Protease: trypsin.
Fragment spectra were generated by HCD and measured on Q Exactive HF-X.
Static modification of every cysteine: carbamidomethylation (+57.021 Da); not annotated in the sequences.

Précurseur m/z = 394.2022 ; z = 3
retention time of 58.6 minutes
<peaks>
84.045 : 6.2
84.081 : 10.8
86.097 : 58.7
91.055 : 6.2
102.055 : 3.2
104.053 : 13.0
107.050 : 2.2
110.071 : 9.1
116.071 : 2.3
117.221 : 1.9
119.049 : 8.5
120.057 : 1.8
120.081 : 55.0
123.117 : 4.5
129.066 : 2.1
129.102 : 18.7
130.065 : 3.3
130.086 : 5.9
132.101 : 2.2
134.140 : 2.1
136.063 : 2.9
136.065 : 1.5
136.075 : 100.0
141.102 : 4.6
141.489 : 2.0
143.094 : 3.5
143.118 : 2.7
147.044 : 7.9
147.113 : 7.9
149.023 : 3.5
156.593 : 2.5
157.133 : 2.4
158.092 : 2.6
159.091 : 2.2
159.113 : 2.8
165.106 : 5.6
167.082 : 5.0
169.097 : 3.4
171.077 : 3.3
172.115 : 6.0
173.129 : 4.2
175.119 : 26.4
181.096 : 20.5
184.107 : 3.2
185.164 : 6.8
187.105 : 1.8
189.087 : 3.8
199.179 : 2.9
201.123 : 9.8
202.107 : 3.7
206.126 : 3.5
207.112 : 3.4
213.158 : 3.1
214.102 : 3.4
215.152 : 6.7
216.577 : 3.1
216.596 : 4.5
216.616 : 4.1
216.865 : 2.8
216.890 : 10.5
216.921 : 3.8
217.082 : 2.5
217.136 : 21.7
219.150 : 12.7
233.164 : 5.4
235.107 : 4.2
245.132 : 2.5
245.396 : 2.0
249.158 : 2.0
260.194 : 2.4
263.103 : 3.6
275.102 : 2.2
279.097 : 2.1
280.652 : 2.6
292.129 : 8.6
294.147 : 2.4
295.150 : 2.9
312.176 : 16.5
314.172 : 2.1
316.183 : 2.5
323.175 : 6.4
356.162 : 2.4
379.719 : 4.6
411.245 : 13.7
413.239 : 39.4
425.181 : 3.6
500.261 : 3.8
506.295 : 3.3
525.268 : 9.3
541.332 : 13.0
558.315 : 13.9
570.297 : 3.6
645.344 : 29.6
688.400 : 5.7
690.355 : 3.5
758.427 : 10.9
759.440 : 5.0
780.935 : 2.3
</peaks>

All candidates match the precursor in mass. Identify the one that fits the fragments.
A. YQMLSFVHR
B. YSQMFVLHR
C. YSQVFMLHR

Option A.

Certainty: firm
Peaks accounted for:
84.045  imm(Q-NH3)
86.097  imm(L/I)
104.053  imm(M)
110.071  imm(H)
120.081  imm(F)
136.075  imm(Y)
156.593  y2 2+
158.092  y1-NH3
173.129  int. LS-CO
175.119  y1
201.123  int. LS
206.126  y3 2+
207.112  int. SF-CO
217.136  int. ML-CO
235.107  int. SF
245.132  int. ML
275.102  b2-NH3
292.129  b2
295.150  y2-NH3
312.176  y2
314.172  y5-H2O 2+
323.175  y5 2+
379.719  y6 2+
411.245  y3
500.261  y8-H2O 2+
558.315  y4
645.344  y5
758.427  y6